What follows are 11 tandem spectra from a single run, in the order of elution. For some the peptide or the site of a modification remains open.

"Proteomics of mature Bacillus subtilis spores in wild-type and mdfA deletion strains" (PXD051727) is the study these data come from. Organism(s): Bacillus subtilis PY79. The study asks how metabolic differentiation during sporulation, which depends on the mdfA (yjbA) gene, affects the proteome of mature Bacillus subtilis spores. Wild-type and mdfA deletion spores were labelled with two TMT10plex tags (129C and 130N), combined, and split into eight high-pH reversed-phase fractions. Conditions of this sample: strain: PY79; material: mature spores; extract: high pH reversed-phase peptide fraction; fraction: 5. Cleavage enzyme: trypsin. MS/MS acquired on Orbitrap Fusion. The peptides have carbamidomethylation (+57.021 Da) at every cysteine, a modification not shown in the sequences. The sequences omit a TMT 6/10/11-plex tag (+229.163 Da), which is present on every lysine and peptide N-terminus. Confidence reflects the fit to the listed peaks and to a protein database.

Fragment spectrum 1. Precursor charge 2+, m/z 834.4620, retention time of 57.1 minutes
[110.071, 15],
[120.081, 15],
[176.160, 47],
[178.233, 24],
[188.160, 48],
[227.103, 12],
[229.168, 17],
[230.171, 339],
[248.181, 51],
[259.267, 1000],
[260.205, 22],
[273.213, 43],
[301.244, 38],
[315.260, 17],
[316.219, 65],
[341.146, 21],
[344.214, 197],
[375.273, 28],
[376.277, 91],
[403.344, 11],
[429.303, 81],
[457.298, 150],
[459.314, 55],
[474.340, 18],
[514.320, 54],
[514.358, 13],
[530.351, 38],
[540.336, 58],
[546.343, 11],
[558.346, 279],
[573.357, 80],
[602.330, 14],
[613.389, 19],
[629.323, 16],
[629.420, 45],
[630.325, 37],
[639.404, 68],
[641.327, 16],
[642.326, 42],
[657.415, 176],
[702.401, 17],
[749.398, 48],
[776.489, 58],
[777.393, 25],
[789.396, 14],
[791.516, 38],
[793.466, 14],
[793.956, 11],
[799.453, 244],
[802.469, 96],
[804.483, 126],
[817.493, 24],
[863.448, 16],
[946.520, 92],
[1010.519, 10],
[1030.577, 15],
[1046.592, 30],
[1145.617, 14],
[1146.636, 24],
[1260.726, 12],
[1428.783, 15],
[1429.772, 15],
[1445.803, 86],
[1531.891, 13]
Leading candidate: NLTVFPENM(ox)K isolated at M+1 [0.99]
Matched peaks: 120.081 F immonium; 230.171 whole tag; 316.219 a1; 341.146 int(PEN); 344.214 b1; 376.277 y1; 429.303 a2; 457.298 b2; 459.314 y2-CH4SO; 530.351 a3; 540.336 b3-H2O; 558.346 b3; 573.357 y3-CH4SO; 629.420 a4; 639.404 b4-H2O; 657.415 b4; 702.401 y4-CH4SO; 776.489 a5; 799.453 y5-CH4SO; 804.483 b5; 863.448 y5; 946.520 y6-CH4SO; 1010.519 y6; 1030.577 b7; 1146.636 y8-CH4SO

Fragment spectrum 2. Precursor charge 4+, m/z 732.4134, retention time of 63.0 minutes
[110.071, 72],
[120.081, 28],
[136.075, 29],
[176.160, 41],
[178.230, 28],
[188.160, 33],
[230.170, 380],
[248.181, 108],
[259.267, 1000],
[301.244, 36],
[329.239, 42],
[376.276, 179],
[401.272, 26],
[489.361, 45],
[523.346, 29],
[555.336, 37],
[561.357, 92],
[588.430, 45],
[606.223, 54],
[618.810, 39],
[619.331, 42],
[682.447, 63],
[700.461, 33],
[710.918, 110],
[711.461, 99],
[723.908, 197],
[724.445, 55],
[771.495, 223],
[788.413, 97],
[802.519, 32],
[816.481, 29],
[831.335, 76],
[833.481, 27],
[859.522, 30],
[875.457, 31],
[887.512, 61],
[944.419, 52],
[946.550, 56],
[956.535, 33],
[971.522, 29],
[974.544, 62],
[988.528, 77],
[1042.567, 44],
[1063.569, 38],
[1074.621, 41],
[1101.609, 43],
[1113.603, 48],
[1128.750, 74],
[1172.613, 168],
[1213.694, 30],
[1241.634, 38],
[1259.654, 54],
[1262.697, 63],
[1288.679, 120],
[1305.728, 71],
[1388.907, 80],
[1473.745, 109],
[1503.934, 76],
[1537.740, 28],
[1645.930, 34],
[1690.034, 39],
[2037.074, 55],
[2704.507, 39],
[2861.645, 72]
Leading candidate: RETVTASM(ox)DSVDFLKPIGQK isolated at M+1 [0.99]
Matched peaks: 120.081 F immonium; 230.170 whole tag; 376.276 y1; 561.357 y3; 618.810 b9^2+; 771.495 y5; 816.481 b5; 859.522 a6; 887.512 b6; 946.550 a7; 956.535 b7-H2O; 974.544 b7; 1128.750 y6; 1172.613 b9-CH4SO; 1259.654 b10-CH4SO; 1388.907 y8; 1473.745 b12-CH4SO; 1503.934 y9; 1537.740 b12; 1690.034 y11

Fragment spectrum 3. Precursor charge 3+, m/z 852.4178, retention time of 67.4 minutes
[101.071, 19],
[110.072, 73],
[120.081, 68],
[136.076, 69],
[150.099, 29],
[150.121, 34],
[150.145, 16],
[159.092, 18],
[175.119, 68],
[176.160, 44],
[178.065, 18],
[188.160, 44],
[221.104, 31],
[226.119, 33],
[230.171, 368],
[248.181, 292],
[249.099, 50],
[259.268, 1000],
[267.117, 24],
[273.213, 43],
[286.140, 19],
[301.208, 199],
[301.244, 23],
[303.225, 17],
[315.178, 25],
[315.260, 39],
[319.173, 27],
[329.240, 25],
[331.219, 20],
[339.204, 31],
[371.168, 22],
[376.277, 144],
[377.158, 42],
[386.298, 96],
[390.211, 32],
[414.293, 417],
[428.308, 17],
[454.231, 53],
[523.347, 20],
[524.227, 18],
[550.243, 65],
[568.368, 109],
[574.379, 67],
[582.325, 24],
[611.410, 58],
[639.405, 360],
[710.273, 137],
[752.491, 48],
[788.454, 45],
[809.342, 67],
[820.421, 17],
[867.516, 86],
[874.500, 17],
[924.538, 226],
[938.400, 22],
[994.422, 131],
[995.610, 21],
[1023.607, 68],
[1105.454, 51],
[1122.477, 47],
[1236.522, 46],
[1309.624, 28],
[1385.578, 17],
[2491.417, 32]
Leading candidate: AIPGALN(deam)GVM(ox)FNQGQVCCAGSR isolated at M+2 [0.90]
Matched peaks: 101.071 Q immonium; 120.081 F immonium; 175.119 y1; 226.119 int(PGA); 230.171 whole tag; 273.213 a1; 286.140 int(LN(deam)G); 301.208 b1; 319.173 y3; 339.204 int(IPGA); 386.298 a2; 390.211 y4; 414.293 b2; 454.231 int(PGALN(deam)); 550.243 y5; 568.368 b4; 611.410 a5; 639.405 b5; 710.273 y6; 752.491 b6; 809.342 y7; 867.516 b7; 924.538 b8; 994.422 y9; 995.610 a9; 1023.607 b9; 1105.454 y10-NH3; 1122.477 y10; 1236.522 y11

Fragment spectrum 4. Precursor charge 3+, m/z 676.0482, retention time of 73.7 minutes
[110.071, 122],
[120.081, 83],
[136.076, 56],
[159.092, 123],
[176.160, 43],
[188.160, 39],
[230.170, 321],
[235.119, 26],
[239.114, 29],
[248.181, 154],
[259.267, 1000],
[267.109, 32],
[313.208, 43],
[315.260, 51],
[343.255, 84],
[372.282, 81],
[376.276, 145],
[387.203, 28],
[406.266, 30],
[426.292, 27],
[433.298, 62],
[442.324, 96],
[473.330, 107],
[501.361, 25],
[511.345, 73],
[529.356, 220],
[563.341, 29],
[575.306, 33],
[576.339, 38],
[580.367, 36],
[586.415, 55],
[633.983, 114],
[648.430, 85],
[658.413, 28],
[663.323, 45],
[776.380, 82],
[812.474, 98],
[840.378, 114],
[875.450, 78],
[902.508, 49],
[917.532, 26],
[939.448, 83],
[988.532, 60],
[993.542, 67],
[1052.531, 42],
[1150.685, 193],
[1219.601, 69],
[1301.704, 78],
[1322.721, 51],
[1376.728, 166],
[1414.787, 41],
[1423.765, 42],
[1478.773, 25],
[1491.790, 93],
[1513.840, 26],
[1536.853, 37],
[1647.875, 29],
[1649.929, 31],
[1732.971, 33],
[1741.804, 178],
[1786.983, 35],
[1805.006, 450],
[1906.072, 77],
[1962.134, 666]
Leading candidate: M(ox)IITGDVSQIDLPK plus a sodium ion in place of a proton (+21.982 Da), site not determined [0.40]
Matched peaks: 230.170 whole tag; 376.276 y1; 426.292 b2-CH4SO; 473.330 y2; 586.415 y3; 812.474 b6-CH4SO; 1322.721 y10; 1376.728 b11-CH4SO; 1423.765 y11; 1536.853 y12; 1649.929 y13

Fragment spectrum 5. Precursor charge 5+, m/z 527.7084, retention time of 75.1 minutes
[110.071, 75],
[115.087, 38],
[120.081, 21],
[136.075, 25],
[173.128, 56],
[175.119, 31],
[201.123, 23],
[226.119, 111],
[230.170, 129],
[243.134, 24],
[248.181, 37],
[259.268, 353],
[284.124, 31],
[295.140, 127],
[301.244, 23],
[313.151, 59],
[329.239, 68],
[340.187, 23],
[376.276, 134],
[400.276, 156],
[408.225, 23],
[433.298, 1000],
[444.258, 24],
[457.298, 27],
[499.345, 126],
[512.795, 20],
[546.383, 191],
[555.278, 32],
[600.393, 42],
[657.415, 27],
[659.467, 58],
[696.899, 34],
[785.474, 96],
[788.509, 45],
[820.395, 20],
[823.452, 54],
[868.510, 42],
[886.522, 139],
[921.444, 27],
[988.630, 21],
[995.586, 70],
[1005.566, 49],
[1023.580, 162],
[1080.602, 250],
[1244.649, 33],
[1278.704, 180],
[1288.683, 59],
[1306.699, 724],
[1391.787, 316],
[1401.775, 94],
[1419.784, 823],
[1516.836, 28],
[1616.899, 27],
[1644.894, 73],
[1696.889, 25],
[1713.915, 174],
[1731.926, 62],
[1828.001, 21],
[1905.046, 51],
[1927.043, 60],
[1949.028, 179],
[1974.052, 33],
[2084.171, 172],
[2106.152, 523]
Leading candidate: VAVTGQTHGPELPQSIELIGK isolated at M+2 [0.99]
Matched peaks: 110.071 H immonium; 173.128 int(VT-CO); 201.123 int(VT); 226.119 int(PQ); 230.170 whole tag; 243.134 int(EL); 284.124 int(GPE); 295.140 int(PQS-H2O); 301.244 a1; 313.151 int(PQS); 329.239 b1; 340.187 int(PEL); 376.276 y1; 400.276 b2; 433.298 y2; 499.345 b3; 546.383 y3; 555.278 int(PQSIE); 600.393 b4; 657.415 b5; 659.467 y4; 785.474 b6; 788.509 y5; 868.510 b7-H2O; 886.522 b7; 988.630 y7; 995.586 a8; 1005.566 b8-H2O; 1023.580 b8; 1080.602 b9; 1278.704 a11; 1288.683 b11-H2O; 1306.699 b11; 1391.787 a12; 1401.775 b12-H2O; 1419.784 b12; 1516.836 b13; 1616.899 a14; 1644.894 b14; 1713.915 b15-H2O; 1731.926 b15; 1974.052 b17

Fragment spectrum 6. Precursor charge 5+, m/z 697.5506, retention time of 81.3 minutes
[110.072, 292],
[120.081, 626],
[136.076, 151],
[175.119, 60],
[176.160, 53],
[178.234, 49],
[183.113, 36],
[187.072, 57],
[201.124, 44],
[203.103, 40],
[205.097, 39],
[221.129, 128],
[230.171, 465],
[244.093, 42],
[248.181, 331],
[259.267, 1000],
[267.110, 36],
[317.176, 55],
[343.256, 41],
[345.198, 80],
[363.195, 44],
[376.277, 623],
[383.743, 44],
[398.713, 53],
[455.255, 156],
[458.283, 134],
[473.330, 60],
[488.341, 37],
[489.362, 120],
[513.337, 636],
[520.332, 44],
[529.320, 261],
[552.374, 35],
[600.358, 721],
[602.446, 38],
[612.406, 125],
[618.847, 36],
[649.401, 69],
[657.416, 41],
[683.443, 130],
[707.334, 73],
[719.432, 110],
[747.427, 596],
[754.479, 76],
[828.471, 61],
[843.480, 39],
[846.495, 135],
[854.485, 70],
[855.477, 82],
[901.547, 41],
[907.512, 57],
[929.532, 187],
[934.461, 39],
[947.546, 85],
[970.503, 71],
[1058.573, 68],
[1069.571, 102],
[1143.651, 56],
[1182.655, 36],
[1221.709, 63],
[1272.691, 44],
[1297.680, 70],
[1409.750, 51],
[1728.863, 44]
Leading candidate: DIAAFVTFGEGSSNQGDFHEGANFAAVHK isolated at M+2 [0.95]
Matched peaks: 110.072 H immonium; 120.081 F immonium; 183.113 int(VT-H2O); 187.072 int(GE); 201.124 int(VT); 205.097 int(FG); 230.171 whole tag; 244.093 int(GEG); 267.110 int(HE); 345.198 b1; 376.277 y1; 458.283 b2; 513.337 y2; 529.320 b3; 600.358 b4; 612.406 y3; 683.443 y4; 719.432 a5; 747.427 b5; 754.479 y5; 846.495 b6; 901.547 y6; 929.532 b7-H2O; 947.546 b7; 1143.651 y9; 1272.691 y10; 1409.750 y11; 1728.863 y14

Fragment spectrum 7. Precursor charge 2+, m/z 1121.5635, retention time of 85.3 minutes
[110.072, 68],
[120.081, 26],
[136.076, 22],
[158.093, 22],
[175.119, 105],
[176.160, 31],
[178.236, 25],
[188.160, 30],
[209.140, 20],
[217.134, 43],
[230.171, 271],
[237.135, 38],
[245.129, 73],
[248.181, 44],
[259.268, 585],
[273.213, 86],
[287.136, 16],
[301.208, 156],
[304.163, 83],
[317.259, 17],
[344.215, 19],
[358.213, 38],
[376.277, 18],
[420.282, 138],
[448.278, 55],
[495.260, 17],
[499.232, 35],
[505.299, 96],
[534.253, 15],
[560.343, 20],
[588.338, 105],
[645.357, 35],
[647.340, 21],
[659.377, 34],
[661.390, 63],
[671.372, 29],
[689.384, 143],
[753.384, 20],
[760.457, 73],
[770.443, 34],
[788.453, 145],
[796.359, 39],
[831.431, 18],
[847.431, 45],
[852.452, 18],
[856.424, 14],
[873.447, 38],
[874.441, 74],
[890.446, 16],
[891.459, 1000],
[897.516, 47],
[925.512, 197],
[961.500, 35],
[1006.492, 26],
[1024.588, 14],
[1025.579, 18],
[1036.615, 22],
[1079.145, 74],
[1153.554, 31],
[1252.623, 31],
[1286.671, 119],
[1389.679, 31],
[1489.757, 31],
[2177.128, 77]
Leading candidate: AFGM(ox)TVHVFDPFLTEER isolated at M+1 [0.99]
Matched peaks: 110.072 H immonium; 120.081 F immonium; 158.093 y1-NH3; 175.119 y1; 209.140 int(VH-CO); 217.134 int(PF-CO); 230.171 whole tag; 237.135 int(VH); 245.129 int(PF); 273.213 a1; 287.136 y2-NH3; 301.208 b1; 304.163 y2; 358.213 int(PFL); 420.282 a2; 448.278 b2; 499.232 int(HVFD); 505.299 b3; 534.253 y4; 588.338 b4-CH4SO; 647.340 y5; 689.384 b5-CH4SO; 753.384 b5; 788.453 b6-CH4SO; 852.452 b6; 873.447 y7-H2O; 874.441 y7-NH3; 891.459 y7; 925.512 b7-CH4SO; 1006.492 y8; 1024.588 b8-CH4SO; 1153.554 y9; 1252.623 y10; 1286.671 b10-CH4SO; 1389.679 y11

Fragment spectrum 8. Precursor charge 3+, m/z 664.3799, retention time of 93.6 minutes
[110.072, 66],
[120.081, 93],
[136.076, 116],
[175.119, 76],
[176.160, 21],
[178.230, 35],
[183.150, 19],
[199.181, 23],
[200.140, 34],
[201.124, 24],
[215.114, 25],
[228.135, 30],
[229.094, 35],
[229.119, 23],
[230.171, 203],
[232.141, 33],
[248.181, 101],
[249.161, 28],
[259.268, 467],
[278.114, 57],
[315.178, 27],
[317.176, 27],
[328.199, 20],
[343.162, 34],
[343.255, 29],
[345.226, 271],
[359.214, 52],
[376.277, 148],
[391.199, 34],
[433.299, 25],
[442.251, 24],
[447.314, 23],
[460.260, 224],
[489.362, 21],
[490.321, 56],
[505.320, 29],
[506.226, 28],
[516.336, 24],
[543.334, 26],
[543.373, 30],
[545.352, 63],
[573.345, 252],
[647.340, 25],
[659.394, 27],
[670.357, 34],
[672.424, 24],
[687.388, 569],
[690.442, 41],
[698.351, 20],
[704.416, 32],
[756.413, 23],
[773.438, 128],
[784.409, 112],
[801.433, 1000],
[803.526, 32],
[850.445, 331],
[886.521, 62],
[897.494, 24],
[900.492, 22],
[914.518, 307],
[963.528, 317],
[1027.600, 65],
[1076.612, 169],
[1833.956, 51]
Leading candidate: ETINNLLLYNIDLGR isolated at M+1 [0.99]
Matched peaks: 136.076 Y immonium; 175.119 y1; 200.140 int(IN-CO); 201.124 int(ID-CO); 215.114 y2-NH3; 228.135 int(IN); 229.094 int(NN); 229.119 int(ID); 230.171 whole tag; 232.141 y2; 278.114 int(YN); 328.199 y3-NH3; 343.162 int(NID); 345.226 y3; 359.214 b1; 391.199 int(LYN); 442.251 b2-H2O; 460.260 b2; 506.226 int(YNID); 545.352 a3; 573.345 b3; 659.394 a4; 670.357 b4-NH3; 687.388 b4; 773.438 a5; 784.409 b5-NH3; 801.433 b5; 850.445 y7; 886.521 a6; 897.494 b6-NH3; 914.518 b6; 963.528 y8; 1027.600 b7; 1076.612 y9

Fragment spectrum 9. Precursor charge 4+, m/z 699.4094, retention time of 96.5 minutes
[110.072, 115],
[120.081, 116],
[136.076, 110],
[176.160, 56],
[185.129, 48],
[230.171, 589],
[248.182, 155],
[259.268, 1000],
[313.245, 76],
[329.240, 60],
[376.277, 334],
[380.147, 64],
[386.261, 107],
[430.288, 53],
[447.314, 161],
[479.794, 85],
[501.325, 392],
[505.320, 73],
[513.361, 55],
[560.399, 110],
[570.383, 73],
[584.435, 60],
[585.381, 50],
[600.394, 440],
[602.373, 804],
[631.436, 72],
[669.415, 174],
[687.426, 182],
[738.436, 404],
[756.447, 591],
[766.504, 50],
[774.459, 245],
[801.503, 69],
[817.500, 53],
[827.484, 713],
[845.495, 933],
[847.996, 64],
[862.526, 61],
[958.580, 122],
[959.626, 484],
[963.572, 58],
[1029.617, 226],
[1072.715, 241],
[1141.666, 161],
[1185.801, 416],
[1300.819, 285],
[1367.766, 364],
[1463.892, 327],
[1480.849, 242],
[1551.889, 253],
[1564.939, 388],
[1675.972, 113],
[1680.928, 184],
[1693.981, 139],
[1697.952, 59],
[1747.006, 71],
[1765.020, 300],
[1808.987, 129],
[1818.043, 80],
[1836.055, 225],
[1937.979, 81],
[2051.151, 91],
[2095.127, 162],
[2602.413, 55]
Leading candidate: VTAVSSALAAETYDLIKPEK isolated at M+1 [0.99]
Matched peaks: 136.076 Y immonium; 185.129 int(AL); 230.171 whole tag; 329.240 b1; 376.277 y1; 380.147 int(TYD); 430.288 b2; 501.325 b3; 505.320 y2; 584.435 int(LIK); 600.394 b4; 602.373 y3; 669.415 b5-H2O; 687.426 b5; 756.447 b6-H2O; 774.459 b6; 817.500 a7; 827.484 b7-H2O; 845.495 b7; 958.580 b8; 959.626 y4; 1029.617 b9; 1072.715 y5; 1185.801 y6; 1300.819 y7; 1463.892 y8; 1564.939 y9; 1675.972 y10-H2O; 1693.981 y10; 1747.006 y11-H2O; 1765.020 y11; 1818.043 y12-H2O; 1836.055 y12

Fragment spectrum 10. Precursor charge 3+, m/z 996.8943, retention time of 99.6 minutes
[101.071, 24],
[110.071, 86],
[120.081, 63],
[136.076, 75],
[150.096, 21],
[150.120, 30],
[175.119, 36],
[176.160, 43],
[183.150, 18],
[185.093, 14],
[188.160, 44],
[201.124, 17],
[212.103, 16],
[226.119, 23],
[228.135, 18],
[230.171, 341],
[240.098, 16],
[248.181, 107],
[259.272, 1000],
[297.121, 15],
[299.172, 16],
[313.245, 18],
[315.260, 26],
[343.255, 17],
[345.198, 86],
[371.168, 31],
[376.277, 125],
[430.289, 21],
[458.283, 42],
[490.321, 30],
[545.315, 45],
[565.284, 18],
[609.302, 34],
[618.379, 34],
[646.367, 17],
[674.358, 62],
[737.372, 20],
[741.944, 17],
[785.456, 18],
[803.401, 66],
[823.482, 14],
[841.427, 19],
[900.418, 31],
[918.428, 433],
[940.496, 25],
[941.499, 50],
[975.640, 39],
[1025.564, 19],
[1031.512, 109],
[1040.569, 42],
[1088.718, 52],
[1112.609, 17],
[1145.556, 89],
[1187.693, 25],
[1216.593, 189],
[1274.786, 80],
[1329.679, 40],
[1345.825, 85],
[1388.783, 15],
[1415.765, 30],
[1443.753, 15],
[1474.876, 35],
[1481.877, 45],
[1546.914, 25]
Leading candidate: DLSEEDINALLAEAGELKQNK isolated at M+1 [0.99]
Matched peaks: 101.071 Q immonium; 230.171 whole tag; 299.172 int(INA); 345.198 b1; 376.277 y1; 430.289 a2; 458.283 b2; 490.321 y2; 545.315 b3; 618.379 y3; 646.367 a4; 674.358 b4; 803.401 b5; 900.418 b6-H2O; 918.428 b6; 975.640 y4; 1031.512 b7; 1088.718 y5; 1145.556 b8; 1216.593 b9; 1274.786 y7; 1329.679 b10; 1345.825 y8; 1474.876 y9

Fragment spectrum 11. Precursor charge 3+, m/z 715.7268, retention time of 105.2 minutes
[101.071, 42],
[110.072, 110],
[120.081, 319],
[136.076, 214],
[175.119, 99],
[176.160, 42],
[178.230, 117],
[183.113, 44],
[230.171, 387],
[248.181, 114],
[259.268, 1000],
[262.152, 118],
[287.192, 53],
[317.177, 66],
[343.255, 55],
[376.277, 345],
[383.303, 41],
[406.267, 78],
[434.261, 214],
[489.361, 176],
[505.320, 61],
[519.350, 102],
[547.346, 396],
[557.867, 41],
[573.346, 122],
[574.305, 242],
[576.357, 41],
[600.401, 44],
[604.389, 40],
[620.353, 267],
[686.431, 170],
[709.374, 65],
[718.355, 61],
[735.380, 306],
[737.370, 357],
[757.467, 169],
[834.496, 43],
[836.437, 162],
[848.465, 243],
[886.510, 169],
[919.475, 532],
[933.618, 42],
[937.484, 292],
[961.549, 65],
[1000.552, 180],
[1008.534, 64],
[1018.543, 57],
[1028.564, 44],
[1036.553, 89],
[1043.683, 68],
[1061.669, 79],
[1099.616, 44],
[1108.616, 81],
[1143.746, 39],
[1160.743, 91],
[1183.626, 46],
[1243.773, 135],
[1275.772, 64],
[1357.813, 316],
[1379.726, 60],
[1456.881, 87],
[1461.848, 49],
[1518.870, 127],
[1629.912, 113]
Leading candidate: ENTYVTVFLLN(deam)GFQLR isolated at M+1 [0.90]
Matched peaks: 101.071 Q immonium; 120.081 F immonium; 136.076 Y immonium; 175.119 y1; 230.171 whole tag; 574.305 b3; 620.353 y5; 709.374 a4; 718.355 y6-NH3; 735.380 y6; 737.370 b4; 836.437 b5; 848.465 y7; 919.475 b6-H2O; 937.484 b6; 961.549 y8; 1018.543 b7-H2O; 1036.553 b7; 1108.616 y9; 1183.626 b8